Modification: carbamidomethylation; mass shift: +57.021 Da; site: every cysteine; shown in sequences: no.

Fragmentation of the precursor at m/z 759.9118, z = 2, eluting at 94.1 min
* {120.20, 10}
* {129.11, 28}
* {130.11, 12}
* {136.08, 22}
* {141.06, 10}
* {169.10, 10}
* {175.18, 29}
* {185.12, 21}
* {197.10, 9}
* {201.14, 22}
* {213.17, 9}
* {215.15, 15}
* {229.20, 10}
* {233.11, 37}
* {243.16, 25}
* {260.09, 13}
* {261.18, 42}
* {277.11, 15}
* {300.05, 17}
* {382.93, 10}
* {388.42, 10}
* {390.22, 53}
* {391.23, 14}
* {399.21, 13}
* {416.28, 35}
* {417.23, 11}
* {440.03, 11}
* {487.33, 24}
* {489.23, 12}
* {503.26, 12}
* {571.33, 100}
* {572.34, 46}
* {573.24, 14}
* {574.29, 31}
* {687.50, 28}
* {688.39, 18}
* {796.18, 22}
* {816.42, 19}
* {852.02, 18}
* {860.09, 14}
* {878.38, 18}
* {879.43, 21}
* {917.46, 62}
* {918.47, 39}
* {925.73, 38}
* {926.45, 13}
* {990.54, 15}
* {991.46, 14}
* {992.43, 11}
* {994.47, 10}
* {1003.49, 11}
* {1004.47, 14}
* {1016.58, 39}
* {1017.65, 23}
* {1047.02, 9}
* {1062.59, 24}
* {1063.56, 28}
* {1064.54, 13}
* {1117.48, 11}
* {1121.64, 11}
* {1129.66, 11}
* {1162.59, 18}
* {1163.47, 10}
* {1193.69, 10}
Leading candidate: LFELVTELSAPGSR (near certain, 99%)
Mass error: +0.1 ppm
Bonds covered: 10 of 13
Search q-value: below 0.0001
Measured neutral mass: 1517.809 Da
What each peak is:
Imm-F: 120.20
y1: 175.18
a2: 233.11
b2-H2O: 243.16
b2: 261.18
b3: 390.22
b3 M+1: 391.23
y4-NH3: 399.21
y4: 416.28
y4 M+1: 417.23
y5: 487.33
b4: 503.26
y6: 574.29
y7: 687.50
y8: 816.42
y9: 917.46
y9 M+1: 918.47
y10: 1016.58
y10 M+1: 1017.65
y11: 1129.66

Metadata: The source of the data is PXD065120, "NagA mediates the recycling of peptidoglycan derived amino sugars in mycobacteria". Sample species: Mycolicibacterium smegmatis. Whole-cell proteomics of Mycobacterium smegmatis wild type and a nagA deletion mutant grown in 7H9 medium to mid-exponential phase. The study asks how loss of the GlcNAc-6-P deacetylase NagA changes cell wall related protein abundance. Experimental condition: material: whole cells; medium: Middlebrook 7H9; time: mid-exponential phase (OD600 0.8); genotype: wild type. Proteins were cut into peptides with trypsin. The peptides were measured on Orbitrap Fusion. Fragment m/z values are accurate only to about 0.5.